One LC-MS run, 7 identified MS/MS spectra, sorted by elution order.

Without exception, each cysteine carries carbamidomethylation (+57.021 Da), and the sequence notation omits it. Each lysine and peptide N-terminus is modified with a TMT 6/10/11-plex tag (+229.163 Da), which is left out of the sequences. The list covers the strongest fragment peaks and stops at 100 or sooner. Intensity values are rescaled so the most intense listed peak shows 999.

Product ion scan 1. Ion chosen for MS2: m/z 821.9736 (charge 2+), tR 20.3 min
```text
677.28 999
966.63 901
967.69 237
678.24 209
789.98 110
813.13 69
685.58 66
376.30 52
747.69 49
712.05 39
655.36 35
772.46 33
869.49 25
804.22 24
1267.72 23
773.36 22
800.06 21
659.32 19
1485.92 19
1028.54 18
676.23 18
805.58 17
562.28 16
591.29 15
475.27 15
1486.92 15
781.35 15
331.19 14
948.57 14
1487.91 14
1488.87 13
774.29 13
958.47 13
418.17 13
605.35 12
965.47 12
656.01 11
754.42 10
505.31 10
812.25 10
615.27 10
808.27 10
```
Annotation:
y(1)	376.30
b(5)-H2O	659.32
b(5)	677.28
b(5) M+1	678.24
y(4)	685.58
y(5)	772.46
precursor-H2O++	813.13
y(6)	869.49
b(8)	958.47
y(7)	966.63
y(7) M+1	967.69
b(11)	1267.72
Candidate sequences:
- TSSGDPPSPLVK (0.99)

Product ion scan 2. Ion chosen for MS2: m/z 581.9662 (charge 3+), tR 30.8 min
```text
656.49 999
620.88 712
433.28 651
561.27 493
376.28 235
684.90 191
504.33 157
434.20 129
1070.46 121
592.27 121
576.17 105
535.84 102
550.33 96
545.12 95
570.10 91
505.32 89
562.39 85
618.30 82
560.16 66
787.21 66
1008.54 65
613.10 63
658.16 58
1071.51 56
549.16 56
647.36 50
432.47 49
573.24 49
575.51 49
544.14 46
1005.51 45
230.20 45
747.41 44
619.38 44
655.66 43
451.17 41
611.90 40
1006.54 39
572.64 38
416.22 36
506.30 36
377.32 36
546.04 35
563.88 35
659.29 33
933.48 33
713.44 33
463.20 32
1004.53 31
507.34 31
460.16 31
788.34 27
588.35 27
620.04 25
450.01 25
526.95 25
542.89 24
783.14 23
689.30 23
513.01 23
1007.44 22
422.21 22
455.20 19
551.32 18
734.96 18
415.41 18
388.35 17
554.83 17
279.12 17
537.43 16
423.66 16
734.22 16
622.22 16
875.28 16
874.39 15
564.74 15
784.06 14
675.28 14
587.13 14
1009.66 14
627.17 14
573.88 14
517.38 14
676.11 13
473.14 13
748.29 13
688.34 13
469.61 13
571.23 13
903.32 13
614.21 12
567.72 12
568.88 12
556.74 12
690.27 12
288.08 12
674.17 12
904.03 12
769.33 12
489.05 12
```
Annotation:
y(1)	376.28
y(1) M+1	377.32
y(2)-NH3	416.22
y(2)	433.28
y(2) M+1	434.20
y(3)	504.33
b(7)++	535.84
y(4)	561.27
y(4) M+1	562.39
precursor-H2O+++	576.17
a(3) or b(8)++	592.27
b(9)++	620.88
b(10)++	656.49
b(11)++	684.90
b(7)	1070.46
b(7) M+1	1071.51
Candidate sequences:
- MVCYDDGLGAGK (0.99)

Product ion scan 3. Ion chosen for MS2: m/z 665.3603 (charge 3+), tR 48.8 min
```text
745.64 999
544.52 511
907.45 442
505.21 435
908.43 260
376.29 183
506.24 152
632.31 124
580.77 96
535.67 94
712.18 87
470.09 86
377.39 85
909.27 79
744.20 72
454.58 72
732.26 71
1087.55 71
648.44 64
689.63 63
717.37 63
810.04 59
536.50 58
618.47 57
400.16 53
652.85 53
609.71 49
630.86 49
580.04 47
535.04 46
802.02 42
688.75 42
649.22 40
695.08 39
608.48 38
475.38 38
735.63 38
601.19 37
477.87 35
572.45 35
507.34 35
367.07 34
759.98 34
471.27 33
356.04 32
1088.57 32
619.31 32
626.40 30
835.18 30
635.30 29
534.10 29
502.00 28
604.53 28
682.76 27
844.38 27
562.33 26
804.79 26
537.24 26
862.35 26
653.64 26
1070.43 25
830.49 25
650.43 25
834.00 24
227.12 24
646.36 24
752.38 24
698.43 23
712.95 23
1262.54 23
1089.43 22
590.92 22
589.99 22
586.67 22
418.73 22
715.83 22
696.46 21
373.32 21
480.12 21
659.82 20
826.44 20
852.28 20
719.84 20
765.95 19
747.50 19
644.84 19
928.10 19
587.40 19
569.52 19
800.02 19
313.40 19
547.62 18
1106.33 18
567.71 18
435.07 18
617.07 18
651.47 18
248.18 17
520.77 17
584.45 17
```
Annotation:
y(1)	376.29
y(2)	505.21
y(2) M+1	506.24
y(7)-H2O++ or y(7)-NH3++	535.67
y(7)++	544.52
y(3)	618.47
b(8)++	632.31
y(4)	732.26
b(10)++	745.64
y(11)++	826.44
b(5)	907.45
b(5) M+1	908.43
y(7)	1087.55
y(7) M+1	1088.57
b(8)	1262.54
Candidate sequences:
- LCQLYPEENLEK (0.99)

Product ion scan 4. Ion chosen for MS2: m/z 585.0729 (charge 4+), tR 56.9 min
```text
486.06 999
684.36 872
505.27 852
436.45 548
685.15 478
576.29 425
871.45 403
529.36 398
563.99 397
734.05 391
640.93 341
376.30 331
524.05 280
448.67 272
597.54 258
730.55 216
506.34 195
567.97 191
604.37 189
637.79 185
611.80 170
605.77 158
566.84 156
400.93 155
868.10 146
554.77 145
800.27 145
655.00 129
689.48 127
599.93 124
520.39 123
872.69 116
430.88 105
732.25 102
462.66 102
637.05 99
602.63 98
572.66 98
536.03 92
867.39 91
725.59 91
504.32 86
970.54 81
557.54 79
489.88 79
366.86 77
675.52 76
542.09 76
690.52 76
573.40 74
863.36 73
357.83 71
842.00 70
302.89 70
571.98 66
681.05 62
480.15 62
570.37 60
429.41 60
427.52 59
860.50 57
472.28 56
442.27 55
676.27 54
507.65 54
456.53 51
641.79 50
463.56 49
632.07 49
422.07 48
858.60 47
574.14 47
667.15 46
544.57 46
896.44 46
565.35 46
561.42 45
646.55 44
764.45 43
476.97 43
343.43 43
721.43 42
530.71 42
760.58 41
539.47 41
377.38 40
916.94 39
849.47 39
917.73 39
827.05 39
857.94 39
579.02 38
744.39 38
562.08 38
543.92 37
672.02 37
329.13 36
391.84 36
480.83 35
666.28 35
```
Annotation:
b(1)	329.13
y(1)	376.30
y(1) M+1	377.38
y(5)++	430.88
b(2)	442.27
y(2)	505.27
y(2) M+1	506.34
b(8)-H2O++	520.39
a(3) or b(8)++	529.36
b(9)-H2O++	563.99
y(8)++	597.54
y(3)	604.37
y(9)++	640.93
y(10)++	684.36
b(12)-H2O++	730.55
y(11)++	734.05
b(5)	800.27
y(5)	860.50
b(14)++	867.39
b(6)	871.45
b(7)	970.54
Candidate sequences:
- VLDQDAVSSFSVQQVEK (0.99)

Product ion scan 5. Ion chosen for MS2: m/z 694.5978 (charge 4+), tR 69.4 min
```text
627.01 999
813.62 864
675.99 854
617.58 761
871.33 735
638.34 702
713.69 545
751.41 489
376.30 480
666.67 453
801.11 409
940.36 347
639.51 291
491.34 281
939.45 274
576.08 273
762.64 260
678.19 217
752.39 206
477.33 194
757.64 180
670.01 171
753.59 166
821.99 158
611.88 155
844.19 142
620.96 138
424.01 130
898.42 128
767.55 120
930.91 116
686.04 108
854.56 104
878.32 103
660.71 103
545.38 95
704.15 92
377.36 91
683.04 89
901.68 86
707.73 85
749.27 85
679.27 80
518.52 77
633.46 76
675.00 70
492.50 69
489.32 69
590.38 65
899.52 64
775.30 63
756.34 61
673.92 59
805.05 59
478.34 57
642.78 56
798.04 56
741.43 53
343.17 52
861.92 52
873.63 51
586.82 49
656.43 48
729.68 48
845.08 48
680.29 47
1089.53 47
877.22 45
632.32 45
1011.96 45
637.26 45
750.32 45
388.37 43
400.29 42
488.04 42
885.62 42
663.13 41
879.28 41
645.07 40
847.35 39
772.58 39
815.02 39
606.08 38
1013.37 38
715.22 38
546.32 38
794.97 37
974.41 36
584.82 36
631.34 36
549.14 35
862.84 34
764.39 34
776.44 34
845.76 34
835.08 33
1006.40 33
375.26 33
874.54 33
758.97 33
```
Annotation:
y(1)	376.30
y(1) M+1	377.36
y(2)	477.33
y(2) M+1	478.34
y(3)	590.38
b(5)	775.30
b(5) M+1	776.44
y(12)++	844.19
y(13)++	901.68
b(7)	974.41
b(8)	1089.53
Candidate sequences:
- NISCAAQDPEDLCTFAYITK (0.90)

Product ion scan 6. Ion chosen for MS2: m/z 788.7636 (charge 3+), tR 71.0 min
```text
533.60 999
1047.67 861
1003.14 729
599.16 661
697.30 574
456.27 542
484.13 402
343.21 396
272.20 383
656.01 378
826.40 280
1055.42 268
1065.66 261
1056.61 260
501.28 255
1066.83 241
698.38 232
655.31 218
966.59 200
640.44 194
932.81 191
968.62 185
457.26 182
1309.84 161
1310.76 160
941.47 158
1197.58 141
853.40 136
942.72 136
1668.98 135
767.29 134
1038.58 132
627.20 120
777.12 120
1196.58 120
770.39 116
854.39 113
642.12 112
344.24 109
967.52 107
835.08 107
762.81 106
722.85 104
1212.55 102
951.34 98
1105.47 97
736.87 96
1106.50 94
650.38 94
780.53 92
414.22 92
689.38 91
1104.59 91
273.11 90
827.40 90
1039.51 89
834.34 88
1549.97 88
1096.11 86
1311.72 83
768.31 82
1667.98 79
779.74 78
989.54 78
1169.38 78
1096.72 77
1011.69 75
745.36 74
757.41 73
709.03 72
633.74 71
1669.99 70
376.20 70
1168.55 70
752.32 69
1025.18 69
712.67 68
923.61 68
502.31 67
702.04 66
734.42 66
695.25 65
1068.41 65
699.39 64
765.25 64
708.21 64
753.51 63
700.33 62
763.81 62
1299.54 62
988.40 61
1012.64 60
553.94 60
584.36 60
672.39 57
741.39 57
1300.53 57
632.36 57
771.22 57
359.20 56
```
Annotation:
y(2)	272.20
y(3) or b(1)	343.21
y(4)	414.22
b(2)	456.27
b(2) M+1	457.26
y(5)	501.28
y(5) M+1	502.31
b(8)++	533.60
y(12)++	650.38
b(10)++	655.31
y(7)	697.30
y(7) M+1	698.38
b(12)++	770.39
y(8)	826.40
y(8) M+1	827.40
b(13)++	834.34
b(6)	853.40
b(15)++	932.81
y(9)	941.47
b(7)	966.59
b(7) M+1	967.52
y(10)	1055.42
b(8)	1065.66
y(11)	1168.55
b(9)	1196.58
y(12)	1299.54
y(12) M+1	1300.53
b(10)	1309.84
b(10) M+1	1310.76
b(13)	1667.98
Candidate sequences:
- LIPGDQIVMINDEPVSAAPR (0.99)

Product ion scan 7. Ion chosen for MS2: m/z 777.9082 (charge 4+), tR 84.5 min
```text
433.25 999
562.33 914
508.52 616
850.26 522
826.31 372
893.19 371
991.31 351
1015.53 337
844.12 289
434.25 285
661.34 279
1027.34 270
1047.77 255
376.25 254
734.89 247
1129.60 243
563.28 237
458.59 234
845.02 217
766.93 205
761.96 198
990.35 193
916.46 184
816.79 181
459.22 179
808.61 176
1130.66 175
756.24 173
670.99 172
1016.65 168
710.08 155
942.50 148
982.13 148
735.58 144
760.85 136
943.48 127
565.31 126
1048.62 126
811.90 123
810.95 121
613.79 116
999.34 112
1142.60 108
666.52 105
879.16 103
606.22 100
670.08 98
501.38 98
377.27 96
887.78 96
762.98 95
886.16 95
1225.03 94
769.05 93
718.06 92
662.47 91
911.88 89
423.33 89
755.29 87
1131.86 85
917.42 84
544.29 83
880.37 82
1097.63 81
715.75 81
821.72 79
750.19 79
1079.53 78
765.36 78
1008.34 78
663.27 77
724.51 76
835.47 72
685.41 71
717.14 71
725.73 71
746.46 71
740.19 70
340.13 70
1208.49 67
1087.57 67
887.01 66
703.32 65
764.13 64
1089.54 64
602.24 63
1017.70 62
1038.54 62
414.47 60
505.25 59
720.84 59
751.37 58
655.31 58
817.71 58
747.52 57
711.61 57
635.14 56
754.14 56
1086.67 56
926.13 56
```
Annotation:
y(1)	376.25
y(2)	433.25
y(2) M+1	434.25
b(3)	501.38
b(8)++	508.52
y(3)-H2O	544.29
y(3)	562.33
y(3) M+1	563.28
b(4)	602.24
y(4)	661.34
y(4) M+1	662.47
y(10)++	720.84
b(12)++	734.89
b(7)	916.46
b(7) M+1	917.42
b(8)	1015.53
b(8) M+1	1016.65
y(7)	1038.54
y(16)++	1047.77
b(18)++	1086.67
b(9)	1129.60
b(9) M+1	1130.66
Candidate sequences:
- AVTTQDAVNPIESLDTWTEFVEGK (0.99)

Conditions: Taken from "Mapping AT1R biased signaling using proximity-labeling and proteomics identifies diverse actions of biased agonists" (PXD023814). The sample is from Homo sapiens. The study maps proteins near the angiotensin II type 1 receptor (AT1R) after stimulation with six ligands of different bias (full agonist, partial agonist, G protein-biased and beta-arrestin-biased agonists) at 90 s, 10 min and 60 min, using APEX peroxidase proximity labeling in receptor-overexpressing cells. Biotinylated proteins were enriched and quantified by multiplexed TMT proteomics, with four independent experiments per time point. enzyme=trypsin. Which fragmentation method? CID. Expect fragment mass errors of up to 0.5 m/z.